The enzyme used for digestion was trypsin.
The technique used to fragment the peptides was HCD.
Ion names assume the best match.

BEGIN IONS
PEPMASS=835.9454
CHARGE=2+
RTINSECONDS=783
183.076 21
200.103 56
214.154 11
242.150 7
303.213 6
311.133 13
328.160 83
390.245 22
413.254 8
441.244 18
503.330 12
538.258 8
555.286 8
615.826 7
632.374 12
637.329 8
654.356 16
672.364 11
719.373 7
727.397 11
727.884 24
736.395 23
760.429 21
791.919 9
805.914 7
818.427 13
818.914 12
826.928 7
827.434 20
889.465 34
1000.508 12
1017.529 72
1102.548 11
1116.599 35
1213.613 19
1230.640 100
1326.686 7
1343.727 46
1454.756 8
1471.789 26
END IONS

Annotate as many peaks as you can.
y10 at 1230.640; b3 at 328.160; y8 at 1017.529; b2 at 200.103; y11 at 1343.727; y9 at 1116.599; y7 at 889.465; y12 at 1471.789; y12-17^2+ at 727.884; y12^2+ at 736.395; y3 at 390.245; y6 at 760.429; b2-17 at 183.076; prec-17^2+ at 827.434; y10-17 at 1213.613; b4 at 441.244; b6 at 654.356; b3-17 at 311.133; y4 at 503.330; y8-17 at 1000.508; y5 at 632.374; internal-QI-28 at 214.154; y12-18^2+ at 727.397; y11^2+ at 672.364; y13-17^2+ at 791.919; y12-17 at 1454.756; b6-17 at 637.329; b5-17 at 538.258; b5 at 555.286; y10^2+ at 615.826; y11-17 at 1326.686; internal-QI at 242.150; y2 at 303.213

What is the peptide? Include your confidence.
AQQINVQEQEISRK
Match probability: 99%
Other candidates: none close

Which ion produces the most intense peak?
m/z 1230.640 corresponds to y10, i.e. the last 10 residues (NVQEQEISRK), charge 1+.

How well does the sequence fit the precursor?
Since the calculated m/z is 835.9446, the error works out to +0.9 ppm.

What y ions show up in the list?
y2, y3, y4, y5, y6, y7, y8, y9, y10, y11 and y12.